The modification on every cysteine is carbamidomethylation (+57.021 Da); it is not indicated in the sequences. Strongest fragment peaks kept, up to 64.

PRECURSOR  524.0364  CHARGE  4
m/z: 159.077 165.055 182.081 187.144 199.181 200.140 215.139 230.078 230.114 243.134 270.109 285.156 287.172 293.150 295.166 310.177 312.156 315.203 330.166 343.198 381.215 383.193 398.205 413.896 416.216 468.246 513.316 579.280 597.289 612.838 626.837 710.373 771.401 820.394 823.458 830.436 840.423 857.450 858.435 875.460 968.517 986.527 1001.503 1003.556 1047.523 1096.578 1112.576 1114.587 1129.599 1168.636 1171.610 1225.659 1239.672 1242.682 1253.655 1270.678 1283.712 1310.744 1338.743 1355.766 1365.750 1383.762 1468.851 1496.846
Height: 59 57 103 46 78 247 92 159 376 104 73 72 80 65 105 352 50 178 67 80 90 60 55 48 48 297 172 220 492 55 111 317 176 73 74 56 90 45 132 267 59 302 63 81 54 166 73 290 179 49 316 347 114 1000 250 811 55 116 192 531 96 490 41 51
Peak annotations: 1242.682 a11 | 1270.678 b11 | 1355.766 a12 | 597.289 y5 | 1383.762 b12 | 310.177 y2 | 710.373 y6 | 1171.610 b10 | 986.527 b8 | 468.246 y4 | 1114.587 b9 | 1253.655 b11-17 | 200.140 int AK | 579.280 y5-18 | 771.401 b6 | 513.316 b4 | 1096.578 b9-18 | 858.435 b7 | 626.837 b11-18(2+) | 243.134 int IE | 182.081 y1 | 1365.750 b12-18 | 215.139 int IE-28 | 840.423 b7-18 | 381.215 y3 | 287.172 int SAK | 823.458 y7 | 285.156 int QGV | 330.166 int IES | 293.150 y2-17 | 159.077 int SA | 968.517 b8-18 | 830.436 a7 | 1496.846 b13 | 312.156 int IES-18 | 416.216 int ESAK | 1468.851 a13
Match: IKRDEESKQGVIIESAKY, secure, 99%
Modified residues: none; Formula: C91H153N25O31; Calculated monoisotopic mass: 2092.1164 Da; Precursor error: +0.0 ppm; Intensity explained: 72%; Backbone bonds with an ion: 13 of 17; From protein: J domain-containing protein (dnj-9, P91243); Position in protein: 457-474; Species: Caenorhabditis elegans; Cleavage: one end was not made by the enzyme; Order not fixed by the main ion series: I1-D4

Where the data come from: Sample origin: Caenorhabditis elegans. Sample details: strain: syp-4::ha(ie29); gfp::cosa-1(meIs8); genotype: HA-tagged SYP-4, GFP-tagged COSA-1; material: meiotic nuclei from germline; time: young adult (48 hours after L1); medium: peptone-enriched nematode growth medium with E. coli OP50; treatment: bait: anti-HA antibody (SYP-4::HA); extract: anti-HA immunoprecipitation, in-gel digestion. Digestion was done with chymotrypsin.